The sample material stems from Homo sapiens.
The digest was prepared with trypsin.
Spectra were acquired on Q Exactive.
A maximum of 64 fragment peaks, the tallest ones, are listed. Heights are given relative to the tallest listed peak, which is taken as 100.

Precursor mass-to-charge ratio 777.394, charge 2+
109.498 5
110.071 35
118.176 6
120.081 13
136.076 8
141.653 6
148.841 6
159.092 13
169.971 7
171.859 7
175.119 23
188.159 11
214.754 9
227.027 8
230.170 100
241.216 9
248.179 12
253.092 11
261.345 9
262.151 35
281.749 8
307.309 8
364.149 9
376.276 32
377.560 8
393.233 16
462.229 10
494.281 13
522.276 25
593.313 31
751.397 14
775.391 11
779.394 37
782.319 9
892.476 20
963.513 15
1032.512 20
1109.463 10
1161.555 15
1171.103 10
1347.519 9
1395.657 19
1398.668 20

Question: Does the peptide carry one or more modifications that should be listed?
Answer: Reportable modification: yes; a TMT 6/10/11-plex tag on the N-terminus.

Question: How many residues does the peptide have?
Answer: 11 amino acid residues.

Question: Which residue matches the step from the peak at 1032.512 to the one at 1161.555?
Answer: A residue mass of 129.043, that of glutamate (E), matches the observed gap of 129.043.

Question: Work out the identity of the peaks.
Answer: y1 = 175.119, y2 = 262.151, y4 = 462.229, y7 = 775.391, y9 = 1032.512, y10 = 1161.555, b1 = 393.233, b2 = 522.276, b3 = 593.313, b4 = 779.394, b5 = 892.476, b6 = 963.513, a2 = 494.281, a4 = 751.397, immonium Y = 136.076, immonium W = 159.092, whole tag = 230.170

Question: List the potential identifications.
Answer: [+229.1629]-YEAWLAEAESR (confidence 99%)